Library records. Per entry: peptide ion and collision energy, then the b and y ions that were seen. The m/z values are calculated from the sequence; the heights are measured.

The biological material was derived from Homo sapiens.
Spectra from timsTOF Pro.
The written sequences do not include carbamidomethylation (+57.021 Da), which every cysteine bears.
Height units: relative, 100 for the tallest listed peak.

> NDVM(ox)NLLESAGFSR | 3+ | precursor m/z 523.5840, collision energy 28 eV
329.15 38 b3
409.22 77 y3
466.24 92 y4
476.18 32 b4
537.28 100 y5
590.22 58 b5
624.31 71 y6
703.31 39 b6
753.35 42 y7
816.39 18 b7
866.44 16 y8
945.43 45 b8
979.52 42 y9
1032.47 61 b9

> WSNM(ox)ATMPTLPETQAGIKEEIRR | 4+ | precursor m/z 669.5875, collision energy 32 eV
444.30 33 y3
536.32 84 y9^2
573.35 19 y4
600.35 55 y10^2
606.23 36 b5
650.87 5 y11^2
707.28 26 b6
715.39 45 y12^2
763.92 100 y13^2
820.46 47 y14^2
830.48 32 y6
838.32 57 b7
870.98 41 y15^2
919.51 32 y16^2
935.38 24 b8
1000.59 21 y8
1036.42 11 b9
1071.63 28 y9

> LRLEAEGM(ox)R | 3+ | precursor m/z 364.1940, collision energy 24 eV
270.19 55 b2
322.15 49 y2
379.18 94 y3
383.28 90 b3
489.25 100 y8^2
508.22 67 y4
512.32 60 b4
579.26 52 y5
583.36 73 b5

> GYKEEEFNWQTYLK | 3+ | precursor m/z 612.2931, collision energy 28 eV
260.20 20 y2
326.69 19 y5^2
349.19 22 b3
419.73 26 y6^2
423.26 33 y3
442.20 30 b7^2
476.75 29 y7^2
478.23 21 b4
499.22 5 b8^2
524.31 100 y4
592.26 20 b9^2
607.27 23 b5
652.37 59 y5
656.29 22 b10^2
706.81 19 b11^2
736.31 49 b6
838.45 72 y6
844.88 23 b13^2
883.38 30 b7
889.43 25 y13^2
952.49 30 y7
997.43 8 b8
1099.56 10 y8
1183.51 14 b9

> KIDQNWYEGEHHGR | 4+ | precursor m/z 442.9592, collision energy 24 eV
242.19 36 b2
253.63 93 y4^2
346.66 53 y6^2
369.20 75 y3
393.20 18 b6^2
411.19 39 y7^2
485.27 25 b4
492.72 100 y8^2
506.26 72 y4
599.31 28 b5
635.30 13 y5
642.78 39 y10^2
692.32 26 y6
821.36 20 y7
984.43 9 y8

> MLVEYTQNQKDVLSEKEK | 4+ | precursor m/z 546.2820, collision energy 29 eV
245.13 41 b2
404.25 50 y3
473.24 46 b4
474.26 78 y8^2
533.29 28 y4
538.30 84 y9^2
602.33 31 y10^2
620.32 76 y5
659.35 41 y11^2
675.82 75 b11^2
723.38 50 y12^2
733.41 22 y6
773.91 47 y13^2
832.48 73 y7
855.44 44 y14^2
919.96 100 y15^2
947.50 18 y8
969.49 42 y16^2

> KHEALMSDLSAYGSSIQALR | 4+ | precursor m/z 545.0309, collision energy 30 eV
359.24 39 y3
456.72 38 b8^2
487.30 100 y4
579.32 7 b5
592.29 42 b11^2
600.38 57 y5
710.37 46 b6
774.45 59 y7
831.47 67 y8
994.53 39 y9
1346.64 42 b12

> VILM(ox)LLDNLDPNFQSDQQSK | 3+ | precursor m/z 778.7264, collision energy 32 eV
326.24 43 b3
473.28 57 b4
484.23 62 y8^2
490.26 23 y4
541.25 26 y9^2
586.36 34 b5
589.78 100 y10^2
605.29 27 y5
647.29 39 y11^2
692.32 38 y6
699.45 27 b6
814.47 35 b7
820.38 41 y7
928.52 29 b8
931.45 39 y16^2
967.45 23 y8
1041.60 32 b9
1081.49 33 y9
1156.63 27 b10
1178.54 22 y10

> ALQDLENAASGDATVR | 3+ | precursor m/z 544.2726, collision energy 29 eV
353.18 49 y7^2
375.24 22 y3
428.21 37 b4
446.27 64 y4
541.30 21 b5
561.30 52 y5
602.30 20 y12^2
618.32 100 y6
670.34 26 b6
705.35 64 y7
776.39 21 y8
784.38 35 b7
847.43 18 y9
855.42 41 b8
961.47 29 y10
1090.51 19 y11